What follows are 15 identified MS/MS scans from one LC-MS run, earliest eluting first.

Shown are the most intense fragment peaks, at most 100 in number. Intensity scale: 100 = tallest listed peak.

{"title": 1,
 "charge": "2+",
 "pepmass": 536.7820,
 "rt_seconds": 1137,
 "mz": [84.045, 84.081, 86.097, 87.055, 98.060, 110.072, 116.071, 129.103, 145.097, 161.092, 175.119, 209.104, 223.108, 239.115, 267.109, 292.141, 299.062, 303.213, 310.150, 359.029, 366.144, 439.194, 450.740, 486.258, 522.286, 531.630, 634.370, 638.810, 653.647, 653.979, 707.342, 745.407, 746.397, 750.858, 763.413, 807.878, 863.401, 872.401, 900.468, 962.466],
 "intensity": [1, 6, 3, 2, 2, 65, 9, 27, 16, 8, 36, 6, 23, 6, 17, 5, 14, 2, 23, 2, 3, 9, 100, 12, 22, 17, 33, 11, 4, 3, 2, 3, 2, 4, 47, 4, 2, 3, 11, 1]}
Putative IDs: {"TAHEMSLKR": 0.99}
Peak assignments: [(175.12, "y1"), (303.21, "y2"), (634.37, "y5"), (763.41, "y6"), (900.47, "y7"), (450.74, "y7^2"), (486.26, "y8^2"), (310.15, "b3"), (439.19, "b4"), (745.41, "y6-18"), (292.14, "b3-18"), (145.10, "a2"), (209.10, "int. AH"), (239.12, "int. HE-28"), (267.11, "int. HE"), (84.05, "E-18 immonium"), (84.08, "K-17 immonium"), (86.10, "L/I immonium"), (110.07, "H immonium")]

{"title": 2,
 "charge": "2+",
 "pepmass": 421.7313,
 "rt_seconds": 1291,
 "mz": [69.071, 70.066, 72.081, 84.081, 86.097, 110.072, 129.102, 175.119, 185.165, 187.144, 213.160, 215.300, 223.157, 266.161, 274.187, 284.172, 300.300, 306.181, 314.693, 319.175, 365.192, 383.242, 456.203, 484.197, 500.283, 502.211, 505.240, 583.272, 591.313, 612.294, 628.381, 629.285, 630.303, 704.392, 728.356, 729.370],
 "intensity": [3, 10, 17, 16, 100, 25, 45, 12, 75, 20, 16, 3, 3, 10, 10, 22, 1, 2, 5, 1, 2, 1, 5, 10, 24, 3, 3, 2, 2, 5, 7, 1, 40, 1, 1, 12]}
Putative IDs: {"IVGCSVHK": 0.95}
Peak assignments: [(284.17, "y2"), (383.24, "y3"), (630.30, "y6"), (729.37, "y7"), (365.19, "y7^2"), (213.16, "b2"), (129.10, "y1-18"), (266.16, "y2-18"), (612.29, "y6-18"), (185.17, "a2"), (72.08, "V immonium"), (84.08, "K-17 immonium"), (86.10, "L/I immonium"), (110.07, "H immonium")]

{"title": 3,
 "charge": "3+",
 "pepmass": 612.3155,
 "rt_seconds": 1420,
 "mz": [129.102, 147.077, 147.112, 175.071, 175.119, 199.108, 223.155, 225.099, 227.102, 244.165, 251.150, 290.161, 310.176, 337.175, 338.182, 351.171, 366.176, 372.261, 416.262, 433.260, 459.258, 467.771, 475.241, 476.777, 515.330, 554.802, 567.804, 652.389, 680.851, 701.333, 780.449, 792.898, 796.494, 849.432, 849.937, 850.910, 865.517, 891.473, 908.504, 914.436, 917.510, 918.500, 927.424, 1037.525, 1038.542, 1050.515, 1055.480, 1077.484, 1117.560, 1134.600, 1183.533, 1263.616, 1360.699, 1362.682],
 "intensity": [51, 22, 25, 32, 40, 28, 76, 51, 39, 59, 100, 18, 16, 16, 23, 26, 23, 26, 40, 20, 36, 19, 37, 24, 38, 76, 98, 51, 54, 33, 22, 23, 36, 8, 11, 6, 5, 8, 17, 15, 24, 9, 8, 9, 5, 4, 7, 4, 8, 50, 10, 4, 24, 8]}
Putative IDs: {"HLSHPEPEQQHVIQR": 0.99}
Peak assignments: [(175.12, "y1"), (416.26, "y3"), (515.33, "y4"), (652.39, "y5"), (780.45, "y6"), (908.50, "y7"), (1134.60, "y9"), (567.80, "y9^2"), (1360.70, "y11"), (680.85, "y11^2"), (792.90, "y13^2"), (849.43, "y14^2"), (251.15, "b2"), (338.18, "b3"), (475.24, "b4"), (701.33, "b6"), (351.17, "b6^2"), (927.42, "b8"), (1055.48, "b9"), (891.47, "y7-17"), (223.16, "a2"), (199.11, "int. PE-28"), (225.10, "int. SH"), (227.10, "int. PE"), (849.94, "y14^2 13C")]

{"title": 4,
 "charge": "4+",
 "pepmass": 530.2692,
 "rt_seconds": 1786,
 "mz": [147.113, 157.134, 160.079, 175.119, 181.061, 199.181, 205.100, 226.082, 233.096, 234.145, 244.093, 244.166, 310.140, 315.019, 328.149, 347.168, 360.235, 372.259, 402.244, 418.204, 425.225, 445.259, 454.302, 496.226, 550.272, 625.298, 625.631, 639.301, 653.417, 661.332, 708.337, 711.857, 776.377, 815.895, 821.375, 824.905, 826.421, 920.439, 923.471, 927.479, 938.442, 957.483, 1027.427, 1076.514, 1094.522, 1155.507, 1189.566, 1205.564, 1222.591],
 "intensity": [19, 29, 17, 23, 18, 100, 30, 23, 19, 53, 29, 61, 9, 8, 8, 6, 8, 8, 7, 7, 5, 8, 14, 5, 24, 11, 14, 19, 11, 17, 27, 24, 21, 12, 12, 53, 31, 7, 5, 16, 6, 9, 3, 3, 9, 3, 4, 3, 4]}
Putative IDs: {"LIQDPETVQHLDRHSDSK": 0.99}
Peak assignments: [(147.11, "y1"), (234.15, "y2"), (957.48, "y8"), (1222.59, "y10"), (661.33, "y11^2"), (711.86, "y12^2"), (776.38, "y13^2"), (824.91, "y14^2"), (550.27, "y14^3"), (1076.51, "y9-18"), (1205.56, "y10-17"), (815.90, "y14-18^2"), (199.18, "a2"), (244.09, "int. QD"), (310.14, "int. PET-18"), (328.15, "int. PET"), (496.23, "int. DRHS")]

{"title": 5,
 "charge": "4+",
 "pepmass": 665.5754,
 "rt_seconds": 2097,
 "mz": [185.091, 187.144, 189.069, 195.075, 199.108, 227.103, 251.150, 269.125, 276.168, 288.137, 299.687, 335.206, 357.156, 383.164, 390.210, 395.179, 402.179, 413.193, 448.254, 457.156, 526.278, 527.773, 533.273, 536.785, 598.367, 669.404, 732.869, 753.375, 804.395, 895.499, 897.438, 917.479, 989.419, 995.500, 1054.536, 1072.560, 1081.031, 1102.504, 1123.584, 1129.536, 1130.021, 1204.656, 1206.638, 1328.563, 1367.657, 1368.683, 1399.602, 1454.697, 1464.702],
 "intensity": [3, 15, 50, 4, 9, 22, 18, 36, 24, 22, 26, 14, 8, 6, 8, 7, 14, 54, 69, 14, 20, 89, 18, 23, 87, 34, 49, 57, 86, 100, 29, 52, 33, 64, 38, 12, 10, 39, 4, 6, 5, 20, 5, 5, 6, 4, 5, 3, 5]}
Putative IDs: {"MGVNPGNPVDSHSYPHIQNSKQPR": 0.90}
Peak assignments: [(1204.66, "y10"), (897.44, "y15^2"), (995.50, "y17^2"), (1081.03, "y19^2"), (753.38, "y20^3"), (189.07, "b2"), (288.14, "b3"), (402.18, "b4"), (269.13, "int. NPG")]
Probable second peptide in the scan: FKQEPEDDLPEAPPKTR [z=3] - b2 276.17, b4 533.27, y5 598.37, y6 669.40, y8 895.50, b8 989.42, b9 1102.50

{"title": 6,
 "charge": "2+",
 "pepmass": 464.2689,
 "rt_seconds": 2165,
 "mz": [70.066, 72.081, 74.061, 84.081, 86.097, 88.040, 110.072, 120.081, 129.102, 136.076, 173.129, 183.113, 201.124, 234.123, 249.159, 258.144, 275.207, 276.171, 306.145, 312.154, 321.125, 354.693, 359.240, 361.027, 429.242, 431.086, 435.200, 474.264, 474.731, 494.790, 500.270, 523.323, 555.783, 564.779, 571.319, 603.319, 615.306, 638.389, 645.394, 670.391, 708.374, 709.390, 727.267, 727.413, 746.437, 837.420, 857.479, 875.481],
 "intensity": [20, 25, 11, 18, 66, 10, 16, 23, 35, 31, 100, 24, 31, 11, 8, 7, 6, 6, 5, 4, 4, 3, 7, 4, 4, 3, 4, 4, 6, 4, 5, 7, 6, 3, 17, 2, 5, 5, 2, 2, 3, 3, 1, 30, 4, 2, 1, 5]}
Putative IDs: {"SLGFTFKK": 0.95}
Peak assignments: [(275.21, "y2"), (523.32, "y4"), (670.39, "y5"), (727.41, "y6"), (201.12, "b2"), (258.14, "b3"), (129.10, "y1-18"), (183.11, "b2-18"), (173.13, "a2"), (276.17, "int. FK"), (306.15, "int. GFT"), (74.06, "T immonium"), (84.08, "K-17 immonium"), (86.10, "L/I immonium"), (120.08, "F immonium")]
Probable second peptide in the scan: NFYQEHPDLAR [z=3] - y3 359.24, y4 474.26, y5 571.32, y6 708.37, y7 837.42

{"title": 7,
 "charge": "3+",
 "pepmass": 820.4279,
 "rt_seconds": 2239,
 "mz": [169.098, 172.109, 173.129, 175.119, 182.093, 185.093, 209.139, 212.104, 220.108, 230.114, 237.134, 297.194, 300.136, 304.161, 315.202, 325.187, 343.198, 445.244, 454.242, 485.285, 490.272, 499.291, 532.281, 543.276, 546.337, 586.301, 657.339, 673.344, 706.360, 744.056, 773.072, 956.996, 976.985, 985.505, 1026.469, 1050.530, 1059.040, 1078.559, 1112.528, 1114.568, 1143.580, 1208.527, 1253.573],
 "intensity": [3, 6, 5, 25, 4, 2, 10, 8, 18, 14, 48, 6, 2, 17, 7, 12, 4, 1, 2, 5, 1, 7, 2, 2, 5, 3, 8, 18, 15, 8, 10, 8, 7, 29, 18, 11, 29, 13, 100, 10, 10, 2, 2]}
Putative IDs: {"AASIFGGAKPVDTAAREREVEER": 0.90}
Peak assignments: [(175.12, "y1"), (304.16, "y2"), (673.34, "y11^2"), (957.00, "y17^2"), (985.51, "y18^2"), (1059.04, "y19^2"), (744.06, "y20^3"), (773.07, "y21^3"), (230.11, "b3"), (343.20, "b4"), (1078.56, "b21^2"), (976.99, "y18-17^2"), (1050.53, "y19-17^2"), (212.10, "b3-18"), (325.19, "b4-18"), (586.30, "b7-18"), (657.34, "b8-18"), (315.20, "a4"), (297.19, "int. AKP")]

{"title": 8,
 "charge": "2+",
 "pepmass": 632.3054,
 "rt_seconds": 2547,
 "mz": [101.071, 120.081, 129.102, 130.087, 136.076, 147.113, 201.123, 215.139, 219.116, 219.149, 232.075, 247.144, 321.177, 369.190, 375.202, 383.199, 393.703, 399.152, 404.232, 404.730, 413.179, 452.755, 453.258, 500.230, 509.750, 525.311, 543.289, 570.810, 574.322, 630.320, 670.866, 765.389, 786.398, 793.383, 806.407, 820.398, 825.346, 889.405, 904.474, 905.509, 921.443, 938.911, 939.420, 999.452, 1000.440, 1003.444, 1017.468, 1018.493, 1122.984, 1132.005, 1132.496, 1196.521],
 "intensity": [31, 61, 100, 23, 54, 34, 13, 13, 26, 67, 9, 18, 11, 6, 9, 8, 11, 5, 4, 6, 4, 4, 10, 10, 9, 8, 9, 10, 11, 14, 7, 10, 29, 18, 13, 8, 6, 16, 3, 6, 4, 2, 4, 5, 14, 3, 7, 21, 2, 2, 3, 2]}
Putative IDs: {"FVQCPDGELQK": 0.99}
Peak assignments: [(147.11, "y1"), (574.32, "y5"), (786.40, "y7"), (393.70, "y7^2"), (889.41, "y8"), (1017.47, "y9"), (247.14, "b2"), (375.20, "b3"), (129.10, "y1-18"), (130.09, "y1-17"), (999.45, "y9-18"), (1000.44, "y9-17"), (500.23, "y9-18^2"), (219.15, "a2"), (232.08, "int. QC"), (399.15, "int. PDGE"), (101.07, "Q immonium"), (120.08, "F immonium")]

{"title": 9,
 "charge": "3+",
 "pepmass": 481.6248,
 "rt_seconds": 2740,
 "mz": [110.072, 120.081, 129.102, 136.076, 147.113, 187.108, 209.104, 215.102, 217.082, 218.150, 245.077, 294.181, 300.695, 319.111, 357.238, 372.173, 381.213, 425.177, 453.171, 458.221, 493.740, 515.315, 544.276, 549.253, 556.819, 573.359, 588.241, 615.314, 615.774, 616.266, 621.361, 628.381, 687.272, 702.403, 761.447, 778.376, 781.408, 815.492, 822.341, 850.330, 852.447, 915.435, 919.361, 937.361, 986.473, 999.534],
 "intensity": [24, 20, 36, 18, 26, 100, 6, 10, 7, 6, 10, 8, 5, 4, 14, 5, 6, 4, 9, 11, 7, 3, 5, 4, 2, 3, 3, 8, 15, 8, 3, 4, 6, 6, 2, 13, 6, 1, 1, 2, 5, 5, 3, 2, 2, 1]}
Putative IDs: {"TRKELIEELIAK": 0.90}
Peak assignments: [(147.11, "y1"), (218.15, "y2"), (573.36, "y5"), (702.40, "y6"), (815.49, "y7"), (628.38, "b5"), (999.53, "b8"), (556.82, "b9^2"), (129.10, "y1-18")]

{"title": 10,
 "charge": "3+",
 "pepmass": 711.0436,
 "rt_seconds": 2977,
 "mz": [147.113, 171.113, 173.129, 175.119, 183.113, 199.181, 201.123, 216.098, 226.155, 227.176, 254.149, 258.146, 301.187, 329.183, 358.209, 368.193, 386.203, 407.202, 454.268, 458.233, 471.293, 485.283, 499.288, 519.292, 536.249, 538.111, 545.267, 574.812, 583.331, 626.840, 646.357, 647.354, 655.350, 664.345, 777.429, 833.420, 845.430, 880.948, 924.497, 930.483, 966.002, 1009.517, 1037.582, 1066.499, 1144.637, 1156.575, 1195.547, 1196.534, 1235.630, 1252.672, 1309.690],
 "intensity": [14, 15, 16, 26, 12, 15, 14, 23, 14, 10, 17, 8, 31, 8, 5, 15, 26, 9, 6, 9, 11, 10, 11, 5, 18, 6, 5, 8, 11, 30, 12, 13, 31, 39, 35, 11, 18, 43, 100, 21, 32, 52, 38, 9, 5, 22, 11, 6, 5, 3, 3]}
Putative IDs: {"ISAVAVAERVAYERGEEPGK": 0.90}
Peak assignments: [(147.11, "y1"), (301.19, "y3"), (845.43, "y15^2"), (880.95, "y16^2"), (930.48, "y17^2"), (966.00, "y18^2"), (1009.52, "y19^2"), (201.12, "b2"), (183.11, "b2-18"), (254.15, "b3-18"), (173.13, "a2"), (329.18, "int. SAVA")]
Probable second peptide in the scan: LGSQIFIKEMTR [z=2] - b2 171.11, y1 175.12, b3 258.15, b4 386.20, b5 499.29, y4 536.25, b6 646.36, y5 664.35, y6 777.43, y7 924.50, y8 1037.58, y10 1252.67, y11 1309.69

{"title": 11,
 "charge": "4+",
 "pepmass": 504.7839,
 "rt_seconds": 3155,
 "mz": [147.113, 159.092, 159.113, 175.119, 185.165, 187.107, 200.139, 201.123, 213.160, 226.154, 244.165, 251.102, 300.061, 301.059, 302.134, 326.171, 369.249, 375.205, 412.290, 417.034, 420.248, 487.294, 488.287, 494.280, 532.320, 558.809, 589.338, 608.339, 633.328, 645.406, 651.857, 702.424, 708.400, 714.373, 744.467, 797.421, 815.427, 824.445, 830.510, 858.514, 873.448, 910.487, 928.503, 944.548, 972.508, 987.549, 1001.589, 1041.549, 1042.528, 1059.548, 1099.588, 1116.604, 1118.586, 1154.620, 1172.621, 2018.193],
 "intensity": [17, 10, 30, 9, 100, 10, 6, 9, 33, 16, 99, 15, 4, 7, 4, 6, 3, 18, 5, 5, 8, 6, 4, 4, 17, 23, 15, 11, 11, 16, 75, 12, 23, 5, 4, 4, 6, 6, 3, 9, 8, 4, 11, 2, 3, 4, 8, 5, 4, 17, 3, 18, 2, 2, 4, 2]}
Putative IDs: {"AKLVEPLDYENVITQRK": 0.90}
Peak assignments: [(147.11, "y1"), (532.32, "y4"), (645.41, "y5"), (744.47, "y6"), (858.51, "y7"), (987.55, "y8"), (494.28, "y8^2"), (633.33, "y10^2"), (200.14, "b2"), (412.29, "b4")]

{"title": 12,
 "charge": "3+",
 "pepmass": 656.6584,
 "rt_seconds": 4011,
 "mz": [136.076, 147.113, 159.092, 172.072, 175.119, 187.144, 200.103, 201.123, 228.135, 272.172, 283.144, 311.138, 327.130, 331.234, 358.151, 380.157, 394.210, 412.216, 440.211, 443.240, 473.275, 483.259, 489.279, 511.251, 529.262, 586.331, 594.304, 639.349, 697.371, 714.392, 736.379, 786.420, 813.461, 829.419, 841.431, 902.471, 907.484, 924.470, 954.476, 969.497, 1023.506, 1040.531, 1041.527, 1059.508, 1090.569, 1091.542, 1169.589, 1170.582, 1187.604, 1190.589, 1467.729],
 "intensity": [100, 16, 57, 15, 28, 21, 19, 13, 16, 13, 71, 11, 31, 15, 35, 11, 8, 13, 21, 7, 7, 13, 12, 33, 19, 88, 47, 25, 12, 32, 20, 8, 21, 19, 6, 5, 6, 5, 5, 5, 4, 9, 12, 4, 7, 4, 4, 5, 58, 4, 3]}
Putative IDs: {"YFWGNLPGMNRPVMASK": 0.90}
Peak assignments: [(147.11, "y1"), (1187.60, "y11"), (594.30, "y11^2"), (736.38, "y14^2"), (829.42, "y15^2"), (311.14, "b2"), (1169.59, "y11-18"), (1170.58, "y11-17"), (283.14, "a2"), (172.07, "int. GN"), (228.14, "int. NL"), (358.15, "int. WGN"), (136.08, "Y immonium"), (159.09, "W immonium")]

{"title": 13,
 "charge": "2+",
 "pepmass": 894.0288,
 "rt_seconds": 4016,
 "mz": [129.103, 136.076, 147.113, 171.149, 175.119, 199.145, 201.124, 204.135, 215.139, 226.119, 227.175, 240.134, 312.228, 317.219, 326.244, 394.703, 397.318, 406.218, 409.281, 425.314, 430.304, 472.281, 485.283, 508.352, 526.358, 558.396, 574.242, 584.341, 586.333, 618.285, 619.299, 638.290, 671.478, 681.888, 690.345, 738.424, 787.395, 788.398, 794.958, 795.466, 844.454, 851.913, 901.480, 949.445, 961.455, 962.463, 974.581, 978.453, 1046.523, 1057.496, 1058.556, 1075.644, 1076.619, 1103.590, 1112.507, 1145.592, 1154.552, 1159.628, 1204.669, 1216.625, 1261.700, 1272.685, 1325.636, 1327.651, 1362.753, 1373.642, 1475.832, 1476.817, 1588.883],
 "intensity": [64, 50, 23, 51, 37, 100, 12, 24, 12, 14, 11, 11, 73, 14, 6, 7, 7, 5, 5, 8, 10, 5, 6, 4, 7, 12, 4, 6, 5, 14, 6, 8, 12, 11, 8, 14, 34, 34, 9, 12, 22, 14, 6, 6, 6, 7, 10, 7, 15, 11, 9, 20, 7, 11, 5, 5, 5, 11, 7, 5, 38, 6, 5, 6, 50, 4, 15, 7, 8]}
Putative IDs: {"VVLLTGETSTDLKLLGK": 0.99}
Peak assignments: [(147.11, "y1"), (204.14, "y2"), (317.22, "y3"), (430.30, "y4"), (558.40, "y5"), (671.48, "y6"), (974.58, "y9"), (1075.64, "y10"), (1204.67, "y11"), (1261.70, "y12"), (1362.75, "y13"), (681.89, "y13^2"), (1475.83, "y14"), (738.42, "y14^2"), (794.96, "y15^2"), (199.15, "b2"), (312.23, "b3"), (425.31, "b4"), (526.36, "b5"), (129.10, "y1-18"), (508.35, "b5-18"), (795.47, "b8-18"), (171.15, "a2"), (397.32, "a4"), (215.14, "int. LT"), (227.18, "int. LL"), (326.24, "int. VLL")]

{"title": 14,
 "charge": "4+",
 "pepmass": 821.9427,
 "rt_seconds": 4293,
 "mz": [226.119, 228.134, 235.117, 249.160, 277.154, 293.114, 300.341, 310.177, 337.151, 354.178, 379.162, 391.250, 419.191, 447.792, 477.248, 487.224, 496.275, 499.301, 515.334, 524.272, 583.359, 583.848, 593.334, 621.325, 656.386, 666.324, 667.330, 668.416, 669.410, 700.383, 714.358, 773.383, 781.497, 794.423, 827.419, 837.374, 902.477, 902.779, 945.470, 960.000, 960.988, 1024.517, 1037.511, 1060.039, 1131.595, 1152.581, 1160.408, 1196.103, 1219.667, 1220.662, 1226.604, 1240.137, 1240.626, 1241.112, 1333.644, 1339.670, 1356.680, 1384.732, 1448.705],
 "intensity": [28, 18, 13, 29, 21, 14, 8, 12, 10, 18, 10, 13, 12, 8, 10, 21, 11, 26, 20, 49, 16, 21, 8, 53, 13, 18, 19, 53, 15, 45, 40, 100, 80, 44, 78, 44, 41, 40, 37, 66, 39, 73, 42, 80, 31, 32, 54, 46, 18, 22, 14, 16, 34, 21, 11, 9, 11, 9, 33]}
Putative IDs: {"VRGLIEIISNAAEYENIPIRHHEDNLLR": 0.90}
Peak assignments: [(515.33, "y4"), (700.38, "y11^2"), (960.00, "y15^2"), (1024.52, "y16^2"), (1060.04, "y17^2"), (1152.58, "y19^2"), (1196.10, "y20^2"), (668.42, "b6"), (781.50, "b7"), (391.25, "b7^2"), (447.79, "b8^2"), (583.85, "b11^2")]

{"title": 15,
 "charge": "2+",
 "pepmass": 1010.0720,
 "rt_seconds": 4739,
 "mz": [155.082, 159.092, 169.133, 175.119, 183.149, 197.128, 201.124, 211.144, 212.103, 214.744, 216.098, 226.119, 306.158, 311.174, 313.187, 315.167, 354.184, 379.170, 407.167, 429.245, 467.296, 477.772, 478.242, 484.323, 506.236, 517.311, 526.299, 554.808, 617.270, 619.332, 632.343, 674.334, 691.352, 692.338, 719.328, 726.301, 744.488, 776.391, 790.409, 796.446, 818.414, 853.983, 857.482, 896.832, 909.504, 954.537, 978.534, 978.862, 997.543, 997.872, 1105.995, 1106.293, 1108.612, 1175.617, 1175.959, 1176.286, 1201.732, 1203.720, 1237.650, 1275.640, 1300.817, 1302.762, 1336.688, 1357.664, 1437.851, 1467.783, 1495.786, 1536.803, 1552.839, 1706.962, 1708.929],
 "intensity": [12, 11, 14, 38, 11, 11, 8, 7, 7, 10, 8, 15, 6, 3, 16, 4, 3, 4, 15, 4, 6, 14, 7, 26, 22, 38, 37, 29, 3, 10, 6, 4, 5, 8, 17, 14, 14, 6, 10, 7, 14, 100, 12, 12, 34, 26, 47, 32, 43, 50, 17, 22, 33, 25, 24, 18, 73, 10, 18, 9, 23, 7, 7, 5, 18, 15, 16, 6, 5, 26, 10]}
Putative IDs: {"IAQPGDHVSVTGIFLPVLR": 0.90}
Peak assignments: [(175.12, "y1"), (484.32, "y4"), (744.49, "y6"), (1201.73, "y11"), (1300.82, "y12"), (1437.85, "y13"), (1706.96, "y16"), (853.98, "y16^2"), (313.19, "b3"), (818.41, "b8"), (467.30, "y4-17"), (796.45, "y15-18^2"), (909.50, "y17-17^2"), (857.48, "b17-18^2"), (407.17, "int. PGDH"), (506.24, "int. PGDHV")]

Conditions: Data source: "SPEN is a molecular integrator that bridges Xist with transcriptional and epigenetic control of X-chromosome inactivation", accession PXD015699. The sample was sourced from Mus musculus. The sample: material: nuclear extract; extract: GFP-trap immunoprecipitate. Protein digestion was performed with trypsin. Precursors were fragmented using HCD; instrument: Q Exactive HF-X.